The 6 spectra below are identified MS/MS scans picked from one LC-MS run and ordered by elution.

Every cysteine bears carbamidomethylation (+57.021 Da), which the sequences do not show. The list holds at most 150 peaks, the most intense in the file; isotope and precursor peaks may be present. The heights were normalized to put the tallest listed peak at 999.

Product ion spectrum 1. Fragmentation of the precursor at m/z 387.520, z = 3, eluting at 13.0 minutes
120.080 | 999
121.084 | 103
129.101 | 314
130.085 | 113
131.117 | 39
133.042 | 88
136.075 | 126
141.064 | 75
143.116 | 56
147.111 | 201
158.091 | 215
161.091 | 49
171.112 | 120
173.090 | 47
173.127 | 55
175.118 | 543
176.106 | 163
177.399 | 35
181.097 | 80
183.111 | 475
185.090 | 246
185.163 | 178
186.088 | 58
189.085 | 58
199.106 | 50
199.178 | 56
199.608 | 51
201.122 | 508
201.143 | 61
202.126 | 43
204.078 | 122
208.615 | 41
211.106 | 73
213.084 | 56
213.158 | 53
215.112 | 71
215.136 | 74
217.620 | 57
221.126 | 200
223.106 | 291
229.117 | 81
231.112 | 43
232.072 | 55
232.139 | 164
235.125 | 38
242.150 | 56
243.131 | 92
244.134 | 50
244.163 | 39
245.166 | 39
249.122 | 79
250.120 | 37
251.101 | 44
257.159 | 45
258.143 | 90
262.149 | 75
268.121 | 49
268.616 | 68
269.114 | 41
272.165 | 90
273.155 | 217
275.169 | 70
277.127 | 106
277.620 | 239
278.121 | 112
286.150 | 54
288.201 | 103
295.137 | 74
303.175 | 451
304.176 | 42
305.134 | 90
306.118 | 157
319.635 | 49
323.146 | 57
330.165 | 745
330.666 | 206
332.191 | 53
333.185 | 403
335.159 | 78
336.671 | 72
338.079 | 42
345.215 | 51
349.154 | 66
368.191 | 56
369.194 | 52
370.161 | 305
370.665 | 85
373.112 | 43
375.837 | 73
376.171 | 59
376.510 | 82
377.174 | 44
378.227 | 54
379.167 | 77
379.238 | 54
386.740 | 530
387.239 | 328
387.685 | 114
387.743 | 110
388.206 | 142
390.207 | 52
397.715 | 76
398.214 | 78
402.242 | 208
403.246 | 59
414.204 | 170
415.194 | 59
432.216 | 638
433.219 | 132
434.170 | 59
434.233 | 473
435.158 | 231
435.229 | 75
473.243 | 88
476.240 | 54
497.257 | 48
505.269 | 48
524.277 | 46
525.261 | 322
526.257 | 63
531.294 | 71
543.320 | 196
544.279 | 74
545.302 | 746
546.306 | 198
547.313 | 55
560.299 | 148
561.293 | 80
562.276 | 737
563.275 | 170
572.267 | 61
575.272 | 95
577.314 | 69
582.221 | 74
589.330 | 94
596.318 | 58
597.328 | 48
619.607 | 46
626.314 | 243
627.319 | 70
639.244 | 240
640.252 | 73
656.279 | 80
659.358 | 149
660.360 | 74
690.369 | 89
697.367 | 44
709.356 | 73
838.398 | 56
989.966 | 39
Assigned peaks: 120.08 (imm(F)); 175.12 (y1); 434.23 (y4); 333.19 (y3); 639.24 (b6-NH3); 435.16 (b4-NH3); 158.09 (a2); 232.14 (y2); 306.12 (b3-NH3); 121.08 (imm(F) isotope); 305.13 (b3-H2O); 656.28 (b6); 582.22 (b5-NH3); 544.28 (y6-H2O); 640.25 (b6-NH3 isotope); 709.36 (y7); 215.11 (y2-NH3); 434.17 (b4-H2O); 186.09 (b2); 217.62 (y4²⁺); 323.15 (b3); 838.40 (y8); 319.64 (b6-H2O²⁺); 505.27 (y5); 208.62 (y4-H2O²⁺)
Suggested sequence: QGHEFGATTGR
Conf.: very high
Not ruled out: -
Elemental formula: C48H73N17O17; Cleavages seen: 8 of 10

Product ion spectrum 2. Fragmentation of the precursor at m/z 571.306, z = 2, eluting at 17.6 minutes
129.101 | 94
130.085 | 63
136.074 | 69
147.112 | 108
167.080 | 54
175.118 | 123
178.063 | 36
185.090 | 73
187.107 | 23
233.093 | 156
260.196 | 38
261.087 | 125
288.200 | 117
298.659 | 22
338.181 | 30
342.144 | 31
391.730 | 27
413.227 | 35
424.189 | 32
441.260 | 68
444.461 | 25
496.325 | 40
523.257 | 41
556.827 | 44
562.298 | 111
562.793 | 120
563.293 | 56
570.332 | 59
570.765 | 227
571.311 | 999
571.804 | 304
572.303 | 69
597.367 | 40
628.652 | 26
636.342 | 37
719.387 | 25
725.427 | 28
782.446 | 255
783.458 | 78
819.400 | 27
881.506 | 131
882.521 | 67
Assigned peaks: 782.45 (y7); 233.09 (a2); 881.51 (y8); 261.09 (b2); 562.79 (parent-NH3²⁺); 562.30 (parent-H2O²⁺); 147.11 (y1); 129.10 (y1-H2O); 441.26 (y8²⁺); 130.09 (y1-NH3); 563.29 (parent-NH3²⁺ isotope); 597.37 (y5); 496.33 (y4); 260.20 (y2); 424.19 (internal-GQTH); 342.14 (b3-H2O); 338.18 (internal-THV); 725.43 (y6); 391.73 (y7²⁺)
Suggested sequence: EMVGQTHVLK
Conf.: very high
Not ruled out: -
Elemental formula: C49H84N14O15S; Cleavages seen: 7 of 9

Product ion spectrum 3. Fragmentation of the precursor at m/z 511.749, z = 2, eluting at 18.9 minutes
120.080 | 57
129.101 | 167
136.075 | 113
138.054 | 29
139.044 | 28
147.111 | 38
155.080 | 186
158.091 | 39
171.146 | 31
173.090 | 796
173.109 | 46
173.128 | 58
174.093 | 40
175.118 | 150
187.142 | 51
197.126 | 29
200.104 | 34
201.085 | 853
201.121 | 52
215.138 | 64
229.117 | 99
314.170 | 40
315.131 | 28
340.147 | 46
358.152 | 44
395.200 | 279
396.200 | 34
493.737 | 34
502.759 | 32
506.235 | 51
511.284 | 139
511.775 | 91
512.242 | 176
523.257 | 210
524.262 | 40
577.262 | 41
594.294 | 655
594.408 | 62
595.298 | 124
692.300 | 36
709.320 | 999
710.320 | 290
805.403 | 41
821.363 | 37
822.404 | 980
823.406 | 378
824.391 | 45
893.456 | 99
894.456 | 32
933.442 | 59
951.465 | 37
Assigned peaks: 709.32 (y6); 822.40 (y7); 201.09 (b2); 173.09 (a2); 594.29 (y5); 823.41 (y7 isotope); 710.32 (y6 isotope); 395.20 (y3); 523.26 (y4); 175.12 (y1); 595.30 (y5 isotope); 136.08 (imm(Y)); 229.12 (internal-LD); 933.44 (y8-H2O); 201.12 (internal-LD-CO); 506.24 (y4-NH3); 577.26 (y5-NH3); 174.09 (a2 isotope); 524.26 (y4 isotope); 314.17 (b3); 158.09 (y1-NH3); 692.30 (y6-NH3); 396.20 (y3 isotope)
Suggested sequence: AELDAQGYR
Conf.: very high
Not ruled out: -
Elemental formula: C43H67N13O16; Cleavages seen: 6 of 8

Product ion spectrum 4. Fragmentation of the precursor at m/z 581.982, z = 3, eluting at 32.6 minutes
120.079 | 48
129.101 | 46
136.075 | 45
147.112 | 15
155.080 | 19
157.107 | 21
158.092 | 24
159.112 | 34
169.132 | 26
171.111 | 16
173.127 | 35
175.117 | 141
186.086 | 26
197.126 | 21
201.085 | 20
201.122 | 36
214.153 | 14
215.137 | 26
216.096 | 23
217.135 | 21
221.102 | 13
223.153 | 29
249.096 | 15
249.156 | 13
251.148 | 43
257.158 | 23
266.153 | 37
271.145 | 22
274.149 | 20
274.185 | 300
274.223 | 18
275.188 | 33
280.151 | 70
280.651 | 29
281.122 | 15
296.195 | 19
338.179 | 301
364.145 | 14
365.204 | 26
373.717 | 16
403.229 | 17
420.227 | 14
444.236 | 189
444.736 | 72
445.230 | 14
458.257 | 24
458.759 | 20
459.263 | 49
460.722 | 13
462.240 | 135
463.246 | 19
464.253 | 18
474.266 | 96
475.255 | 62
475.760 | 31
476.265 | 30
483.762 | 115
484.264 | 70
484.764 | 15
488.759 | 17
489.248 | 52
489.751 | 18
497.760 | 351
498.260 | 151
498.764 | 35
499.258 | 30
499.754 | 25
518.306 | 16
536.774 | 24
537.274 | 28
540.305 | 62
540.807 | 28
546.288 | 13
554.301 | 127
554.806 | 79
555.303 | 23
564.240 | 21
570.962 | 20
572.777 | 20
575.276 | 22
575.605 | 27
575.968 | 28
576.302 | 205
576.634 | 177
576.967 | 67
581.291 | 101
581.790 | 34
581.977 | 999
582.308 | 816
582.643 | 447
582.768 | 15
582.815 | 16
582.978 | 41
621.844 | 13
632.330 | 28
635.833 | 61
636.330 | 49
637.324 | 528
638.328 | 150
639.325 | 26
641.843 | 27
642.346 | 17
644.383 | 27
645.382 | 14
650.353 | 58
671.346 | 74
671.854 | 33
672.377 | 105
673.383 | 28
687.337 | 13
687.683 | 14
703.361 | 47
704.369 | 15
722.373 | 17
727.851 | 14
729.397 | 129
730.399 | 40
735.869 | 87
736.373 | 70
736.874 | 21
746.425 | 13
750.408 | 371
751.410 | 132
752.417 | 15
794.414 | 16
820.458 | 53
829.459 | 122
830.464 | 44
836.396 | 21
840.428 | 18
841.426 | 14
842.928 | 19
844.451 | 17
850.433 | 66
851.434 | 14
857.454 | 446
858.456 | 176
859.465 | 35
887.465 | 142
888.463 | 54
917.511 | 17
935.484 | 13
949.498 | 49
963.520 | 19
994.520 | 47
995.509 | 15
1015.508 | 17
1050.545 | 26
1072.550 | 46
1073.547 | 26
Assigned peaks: 581.98 (parent³⁺); 582.31 (parent³⁺ isotope); 637.32 (y5); 582.64 (parent³⁺ 2nd isotope); 857.45 (b8); 750.41 (y6); 497.76 (b9²⁺); 274.19 (y2); 576.30 (parent-NH3³⁺); 444.24 (y7²⁺); 576.63 (parent-NH3³⁺ isotope); 858.46 (b8 isotope); 498.26 (b9²⁺ isotope); 638.33 (y5 isotope); 887.47 (y7); 175.12 (y1); 462.24 (b4); 751.41 (y6 isotope); 729.40 (b7); 554.30 (b10²⁺); 829.46 (a8); 672.38 (b6); 474.27 (y4); 735.87 (b13²⁺); 554.81 (b10²⁺ isotope); 671.35 (b12²⁺); 444.74 (y7²⁺ isotope); 736.37 (b13²⁺ isotope); 280.15 (b5²⁺); 576.97 (parent-NH3³⁺ 2nd isotope); 635.83 (b11²⁺); 888.46 (y7 isotope); 489.25 (b9-NH3²⁺); 636.33 (b11²⁺ isotope); 120.08 (imm(F)); 994.52 (b9); 1072.55 (y9); 136.08 (imm(Y)); 830.46 (a8 isotope); 251.15 (internal-HL); 582.98 (parent³⁺ 3rd isotope); 730.40 (b7 isotope); 859.47 (b8 2nd isotope); 498.76 (b9²⁺ 2nd isotope); 671.85 (b12²⁺ isotope); 275.19 (y2 isotope); 280.65 (b5²⁺ isotope); 223.15 (internal-HL-CO); 673.38 (b6 isotope); 575.97 (parent-H2O³⁺); 537.27 (y9²⁺ isotope); 644.38 (a6); 641.84 (y11²⁺); 365.20 (b7²⁺); 186.09 (internal-GQ); 1073.55 (y9 isotope); 158.09 (y1-NH3); 536.77 (y9²⁺); 555.30 (b10²⁺ 2nd isotope); 257.16 (y2-NH3); 271.15 (b5-H2O²⁺); 157.11 (y1-H2O); 736.87 (b13²⁺ 2nd isotope); 201.09 (internal-AE); 463.25 (b4 isotope); 840.43 (b8-NH3); 489.75 (b9-NH3²⁺ isotope); 488.76 (b9-H2O²⁺); 642.35 (y11²⁺ isotope); 403.23 (y3); 171.11 (internal-LG); 794.41 (y14²⁺); 752.42 (y6 2nd isotope); 420.23 (b8-H2O²⁺); 364.15 (internal-YAE); 645.38 (a6 isotope); 841.43 (b8-NH3 isotope)
Suggested sequence: RGFTPLGQHLYAEVR
Conf.: very high
Not ruled out: -
Elemental formula: C79H122N24O21; Cleavages seen: 12 of 14

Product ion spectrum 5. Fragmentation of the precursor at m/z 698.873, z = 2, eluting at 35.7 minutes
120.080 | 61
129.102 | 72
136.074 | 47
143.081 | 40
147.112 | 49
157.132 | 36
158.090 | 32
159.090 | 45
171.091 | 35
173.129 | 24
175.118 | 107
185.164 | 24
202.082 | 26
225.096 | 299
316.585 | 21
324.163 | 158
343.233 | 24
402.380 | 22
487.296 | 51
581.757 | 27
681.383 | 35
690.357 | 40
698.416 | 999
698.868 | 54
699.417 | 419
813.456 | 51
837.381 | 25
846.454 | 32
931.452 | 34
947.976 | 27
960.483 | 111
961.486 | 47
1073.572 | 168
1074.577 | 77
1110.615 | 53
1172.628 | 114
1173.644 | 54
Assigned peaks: 225.10 (b2); 1073.57 (y10); 324.16 (b3); 1172.63 (y11); 960.48 (y9); 175.12 (y1); 1074.58 (y10 isotope); 698.87 (parent²⁺); 487.30 (y5); 961.49 (y9 isotope); 143.08 (internal-AA); 690.36 (parent-NH3²⁺); 846.45 (y8); 158.09 (y1-NH3)
Suggested sequence: SHVINMLDGAALR
Conf.: very high
Not ruled out: -
Elemental formula: C59H101N19O18S; Cleavages seen: 6 of 12

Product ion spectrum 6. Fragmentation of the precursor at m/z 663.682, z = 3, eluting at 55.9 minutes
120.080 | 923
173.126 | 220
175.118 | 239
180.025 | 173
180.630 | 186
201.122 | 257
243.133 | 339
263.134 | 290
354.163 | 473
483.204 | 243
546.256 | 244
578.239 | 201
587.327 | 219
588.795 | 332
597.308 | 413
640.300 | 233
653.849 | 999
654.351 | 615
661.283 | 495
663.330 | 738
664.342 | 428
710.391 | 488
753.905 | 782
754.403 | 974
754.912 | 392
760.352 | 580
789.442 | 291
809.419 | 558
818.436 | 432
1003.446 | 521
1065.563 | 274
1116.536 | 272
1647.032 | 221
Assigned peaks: 653.85 (y10²⁺); 754.40 (y12²⁺ isotope); 120.08 (imm(F)); 753.91 (y12²⁺); 654.35 (y10²⁺ isotope); 809.42 (y13-H2O²⁺); 710.39 (y11²⁺); 354.16 (b3); 597.31 (y9²⁺); 243.13 (internal-EL); 588.80 (y9-NH3²⁺); 789.44 (y6); 201.12 (internal-SL); 483.20 (b4); 175.12 (y1); 173.13 (internal-SL-CO)
Suggested sequence: (pyro)-QELESLLQEFHINHIR
Conf.: high
Not ruled out: -
Elemental formula: C89H137N25O27; Cleavages seen: 7 of 15
Another precursor seems to contribute: FDEHFVLDILVDDGQAR, 3+, precursor 663.66. Ions: 546.26 (y5); 661.28 (y6); 760.35 (y7); 1003.45 (b8)

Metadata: Cleavage enzyme: trypsin. Which instrument and fragmentation? Orbitrap Exploris 480 and HCD.